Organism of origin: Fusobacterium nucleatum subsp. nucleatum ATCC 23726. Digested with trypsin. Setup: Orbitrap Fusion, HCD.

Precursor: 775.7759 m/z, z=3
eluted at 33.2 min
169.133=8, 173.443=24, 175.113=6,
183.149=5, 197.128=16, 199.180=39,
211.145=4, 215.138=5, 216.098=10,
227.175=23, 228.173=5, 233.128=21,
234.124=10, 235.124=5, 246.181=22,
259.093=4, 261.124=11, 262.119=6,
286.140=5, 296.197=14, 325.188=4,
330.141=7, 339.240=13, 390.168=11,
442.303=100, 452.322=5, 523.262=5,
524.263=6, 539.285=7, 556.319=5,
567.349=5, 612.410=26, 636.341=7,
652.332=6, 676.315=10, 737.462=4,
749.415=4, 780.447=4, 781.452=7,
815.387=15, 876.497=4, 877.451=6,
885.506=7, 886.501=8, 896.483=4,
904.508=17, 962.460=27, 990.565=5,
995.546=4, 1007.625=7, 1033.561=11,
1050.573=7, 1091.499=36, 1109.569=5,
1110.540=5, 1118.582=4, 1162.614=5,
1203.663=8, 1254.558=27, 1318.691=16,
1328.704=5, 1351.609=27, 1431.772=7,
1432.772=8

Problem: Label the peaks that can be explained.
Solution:
ion	m/z
y2	246.18
y4	442.30
y6	612.41
y8	904.51
y9	1033.56
y11	1203.66
y12	1318.69
y13	1431.77
y14++	780.45
y16++	885.51
b2	227.18
b9	1007.63
y2-H2O	228.17
y8-H2O	886.50
y16-H2O++	876.50
b5-NH3	539.29
b6-NH3	636.34
b7-NH3	749.42
b16-NH3++	877.45
a2	199.18
internal-PV-CO	169.13
internal-PL-CO	183.15
internal-PV	197.13
internal-PL	211.15
internal-LT	215.14
internal-TN	216.10
internal-EE	259.09
internal-IN[Deamidated]G	286.14
internal-PVV	296.20
internal-NPL	325.19
internal-TNN	330.14
internal-PLK	339.24
internal-PLKI	452.32
internal-PLKIN[Deamidated]	567.35
y13 M+1	1432.77

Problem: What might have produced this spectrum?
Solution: LLTNNPLKIN[Deamidated]GLEEYGIPVVK (99%)